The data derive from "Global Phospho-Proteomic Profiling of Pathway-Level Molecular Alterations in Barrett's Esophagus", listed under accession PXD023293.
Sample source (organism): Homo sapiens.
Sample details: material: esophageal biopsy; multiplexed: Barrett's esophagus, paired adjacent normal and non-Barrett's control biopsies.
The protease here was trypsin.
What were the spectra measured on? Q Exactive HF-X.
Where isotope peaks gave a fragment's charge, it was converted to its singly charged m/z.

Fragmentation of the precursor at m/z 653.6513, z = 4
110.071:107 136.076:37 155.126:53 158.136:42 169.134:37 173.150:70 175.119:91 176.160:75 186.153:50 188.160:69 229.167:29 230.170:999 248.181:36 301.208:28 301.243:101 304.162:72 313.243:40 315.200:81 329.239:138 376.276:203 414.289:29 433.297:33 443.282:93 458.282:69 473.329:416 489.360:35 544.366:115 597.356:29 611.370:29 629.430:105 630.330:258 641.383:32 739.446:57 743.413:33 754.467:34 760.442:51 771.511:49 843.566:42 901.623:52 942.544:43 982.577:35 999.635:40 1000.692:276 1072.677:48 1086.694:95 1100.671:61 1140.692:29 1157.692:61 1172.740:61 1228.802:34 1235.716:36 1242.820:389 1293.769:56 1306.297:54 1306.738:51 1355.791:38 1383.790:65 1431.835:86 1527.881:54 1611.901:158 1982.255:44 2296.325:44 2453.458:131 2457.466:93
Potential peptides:
1) [TMT6plex]-VEGDLK[TMT6plex]GPEIDVK[TMT6plex]APK[TMT6plex] (99%)
PTMs: a TMT 6/10/11-plex tag on the N-terminus, a TMT 6/10/11-plex tag on K6, a TMT 6/10/11-plex tag on K13 and a TMT 6/10/11-plex tag on K16
Cleavages seen: 12 of 15
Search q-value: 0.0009
Protein's organism: Homo sapiens
Fragment assignments:
110.071 107 n/a
136.076 37 n/a
155.126 53 n/a
158.136 42 n/a
169.134 37 n/a
173.150 70 n/a
175.119 91 n/a
176.160 75 n/a
186.153 50 n/a
188.160 69 n/a
229.167 29 n/a
230.170 999 intact tag
248.181 36 n/a
301.208 28 n/a
301.243 101 a1
304.162 72 n/a
313.243 40 n/a
315.200 81 n/a
329.239 138 b1
376.276 203 y1
414.289 29 n/a
433.297 33 n/a
443.282 93 n/a
458.282 69 b2
473.329 416 y2
489.360 35 n/a
544.366 115 y3
597.356 29 n/a
611.370 29 n/a
629.430 105 n/a
630.330 258 b4
641.383 32 int(K[TMT6plex]GPE)
739.446 57 n/a
743.413 33 b5
754.467 34 n/a
760.442 51 n/a
771.511 49 n/a
843.566 42 n/a
901.623 52 y4
942.544 43 n/a
982.577 35 n/a
999.635 40 n/a
1000.692 276 y5
1072.677 48 a6
1086.694 95 n/a
1100.671 61 b6
1140.692 29 n/a
1157.692 61 b7
1172.740 61 n/a
1228.802 34 y7
1235.716 36 n/a
1242.820 389 n/a
1293.769 56 n/a
1306.297 54 precursor++
1306.738 51 n/a
1355.791 38 a9
1383.790 65 b9
1431.835 86 n/a
1527.881 54 n/a
1611.901 158 b11
1982.255 44 y12
2296.325 44 n/a
2453.458 131 n/a
2457.466 93 n/a